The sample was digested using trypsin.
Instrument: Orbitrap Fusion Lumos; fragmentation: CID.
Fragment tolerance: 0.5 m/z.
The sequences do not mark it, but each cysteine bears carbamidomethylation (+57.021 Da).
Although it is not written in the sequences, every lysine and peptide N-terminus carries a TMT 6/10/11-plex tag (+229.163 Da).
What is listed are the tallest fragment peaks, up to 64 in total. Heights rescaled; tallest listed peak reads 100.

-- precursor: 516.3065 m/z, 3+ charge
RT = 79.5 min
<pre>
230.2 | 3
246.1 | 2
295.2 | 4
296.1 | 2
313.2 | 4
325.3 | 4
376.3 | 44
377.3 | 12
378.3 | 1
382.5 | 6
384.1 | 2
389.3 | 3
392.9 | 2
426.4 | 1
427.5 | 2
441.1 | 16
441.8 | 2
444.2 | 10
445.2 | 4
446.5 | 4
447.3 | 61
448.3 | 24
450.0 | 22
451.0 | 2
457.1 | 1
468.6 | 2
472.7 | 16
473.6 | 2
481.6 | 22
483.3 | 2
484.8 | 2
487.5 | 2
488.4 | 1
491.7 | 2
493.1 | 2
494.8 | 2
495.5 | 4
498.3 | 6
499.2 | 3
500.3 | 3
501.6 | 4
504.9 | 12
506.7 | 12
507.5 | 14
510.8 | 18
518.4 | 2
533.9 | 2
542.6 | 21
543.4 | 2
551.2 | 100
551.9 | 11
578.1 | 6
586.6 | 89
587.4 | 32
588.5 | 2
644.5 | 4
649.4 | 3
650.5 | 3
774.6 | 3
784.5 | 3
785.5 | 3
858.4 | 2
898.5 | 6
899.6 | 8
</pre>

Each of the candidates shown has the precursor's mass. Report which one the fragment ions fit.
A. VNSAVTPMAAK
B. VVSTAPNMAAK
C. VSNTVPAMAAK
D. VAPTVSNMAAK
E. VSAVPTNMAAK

VSAVPTNMAAK, listed as E. b and y ions matched: 7 for A, 8 for B, 6 for C, 8 for D and 11 for E.

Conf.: high
Peak labels: 376.3 [y1] | 447.3 [y2] | 649.4 [y4] | 325.3 [y4^2] | 382.5 [y5^2] | 481.6 [y7^2] | 487.5 [b3] | 784.5 [b6] | 898.5 [b7] | 450.0 [b7^2] | 551.2 [b9^2] | 586.6 [b10^2] | 500.3 [y3-H2O] | 441.1 [b7-H2O^2] | 377.3 [y1 isotope] | 448.3 [y2 isotope]